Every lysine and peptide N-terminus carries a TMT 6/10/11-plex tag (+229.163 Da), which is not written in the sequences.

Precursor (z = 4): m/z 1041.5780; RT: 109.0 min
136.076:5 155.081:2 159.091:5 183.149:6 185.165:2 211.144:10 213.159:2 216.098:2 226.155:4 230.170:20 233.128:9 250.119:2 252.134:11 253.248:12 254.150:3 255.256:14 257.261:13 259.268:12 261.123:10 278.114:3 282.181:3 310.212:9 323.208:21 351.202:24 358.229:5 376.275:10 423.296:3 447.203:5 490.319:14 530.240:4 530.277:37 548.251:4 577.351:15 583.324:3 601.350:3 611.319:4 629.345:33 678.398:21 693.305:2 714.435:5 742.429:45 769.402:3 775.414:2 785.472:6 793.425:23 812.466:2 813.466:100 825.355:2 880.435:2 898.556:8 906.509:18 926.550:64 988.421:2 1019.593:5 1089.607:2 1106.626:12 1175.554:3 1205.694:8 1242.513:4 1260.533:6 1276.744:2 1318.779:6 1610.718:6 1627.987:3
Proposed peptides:
* QGDVIAIPPGVPYWTYNYGNTPLVIVSLLDTSNK	75%
Measured neutral mass: 4162.283 Da
Peak labels:
376.28: y1
490.32: y2
577.35: y3
678.40: y4
793.43: y5
906.51: y6
1019.59: y7
1106.63: y8
1205.69: y9
1318.78: y10
1627.99: y13
358.23: b1
530.28: b3
629.35: b4
742.43: b5
813.47: b6
926.55: b7
1276.74: b11
775.41: y5-H2O
1089.61: y8-NH3
601.35: a4
714.44: a5
785.47: a6
898.56: a7
155.08: int. PG
183.15: int. IP-CO
185.17: int. VI-CO
211.14: int. IP
213.16: int. VI
216.10: int. NT
233.13: int. PY-CO
250.12: int. YN-CO
252.13: int. PPG
254.15: int. PGV
261.12: int. PY
278.11: int. YN
282.18: int. AIP
310.21: int. PLV
351.20: int. PPGV
423.30: int. PLVI
447.20: int. PYW
548.25: int. PYWT
611.32: int. PPGVPY
825.36: int. PYWTYN
136.08: immonium Y
159.09: immonium W
230.17: tag ion

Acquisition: Sample source (organism): Lathyrus oleraceus subsp. oleraceus. Experimental condition: material: seed protein isolate. The digest was prepared with trypsin. MS/MS acquired on Q Exactive.